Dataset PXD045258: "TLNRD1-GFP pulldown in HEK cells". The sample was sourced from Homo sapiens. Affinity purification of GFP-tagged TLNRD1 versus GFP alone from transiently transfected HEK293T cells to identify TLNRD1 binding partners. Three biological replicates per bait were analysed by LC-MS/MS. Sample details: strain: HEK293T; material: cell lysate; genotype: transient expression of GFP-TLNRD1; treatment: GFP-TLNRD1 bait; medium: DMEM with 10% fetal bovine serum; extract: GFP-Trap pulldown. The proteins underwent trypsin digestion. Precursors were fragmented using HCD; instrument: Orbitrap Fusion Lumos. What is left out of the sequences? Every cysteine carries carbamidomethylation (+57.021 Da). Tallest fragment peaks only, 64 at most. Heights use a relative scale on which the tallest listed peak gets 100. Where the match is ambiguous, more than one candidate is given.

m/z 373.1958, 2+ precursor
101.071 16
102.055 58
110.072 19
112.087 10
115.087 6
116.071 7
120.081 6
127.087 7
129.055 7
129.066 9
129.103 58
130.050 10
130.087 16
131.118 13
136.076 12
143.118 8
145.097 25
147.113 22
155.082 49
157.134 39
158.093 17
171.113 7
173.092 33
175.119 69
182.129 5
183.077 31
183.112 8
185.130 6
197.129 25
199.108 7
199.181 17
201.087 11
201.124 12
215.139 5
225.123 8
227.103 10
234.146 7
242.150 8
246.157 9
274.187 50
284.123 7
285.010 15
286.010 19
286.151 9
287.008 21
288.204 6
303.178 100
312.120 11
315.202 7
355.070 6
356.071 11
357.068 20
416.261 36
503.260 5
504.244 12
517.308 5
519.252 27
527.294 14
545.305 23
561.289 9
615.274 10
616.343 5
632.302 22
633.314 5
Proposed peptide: EAELGAR [very high]
Calculated monoisotopic mass: 744.3766 Da
Error: +0.6 ppm
What each peak is: y1 = 175.12; y2 = 246.16; y3 = 303.18; y4 = 416.26; y5 = 545.31; y6 = 616.34; b2 = 201.09; y1-NH3 = 158.09; y3-NH3 = 286.15; y5-H2O = 527.29; b2-H2O = 183.08; b3-H2O = 312.12; a1 = 102.06; a2 = 173.09; LGA internal = 242.15; imm R-NH3 = 112.09